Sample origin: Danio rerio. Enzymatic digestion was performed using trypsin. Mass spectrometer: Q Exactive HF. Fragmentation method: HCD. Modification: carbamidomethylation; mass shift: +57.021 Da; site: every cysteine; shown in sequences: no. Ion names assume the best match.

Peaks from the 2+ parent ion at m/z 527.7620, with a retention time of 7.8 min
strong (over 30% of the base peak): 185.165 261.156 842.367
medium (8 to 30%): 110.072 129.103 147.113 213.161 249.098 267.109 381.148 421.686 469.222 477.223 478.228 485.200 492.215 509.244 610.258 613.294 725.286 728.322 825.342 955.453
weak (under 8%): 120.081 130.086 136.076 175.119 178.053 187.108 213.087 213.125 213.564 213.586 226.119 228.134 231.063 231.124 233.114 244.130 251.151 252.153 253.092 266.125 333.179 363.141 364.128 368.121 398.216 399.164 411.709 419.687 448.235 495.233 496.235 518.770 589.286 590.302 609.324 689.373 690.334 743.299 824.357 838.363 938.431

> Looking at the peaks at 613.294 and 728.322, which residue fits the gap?
Observed difference: 115.028. Matching residue: aspartate (D). Residue mass: 115.027.

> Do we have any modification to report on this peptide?
Negative.

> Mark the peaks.
H immonium: 110.072
a2: 185.165
b2: 213.161
int(IN): 228.134
int(DD): 231.063
y2: 233.114
int(DK): 244.130
int(HD): 253.092
int(HDD): 368.121
b7(2+): 411.709
y7(2+): 421.686
b8(2+): 469.222
y8(2+): 478.228
y4: 485.200
int(NDKH): 495.233
y5: 613.294
b6-H2O: 689.373
y6: 728.322
y7-H2O: 824.357
y7-NH3: 825.342
y7: 842.367
y8-NH3: 938.431
y8: 955.453

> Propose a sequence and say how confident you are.
VINDKHDDV - secure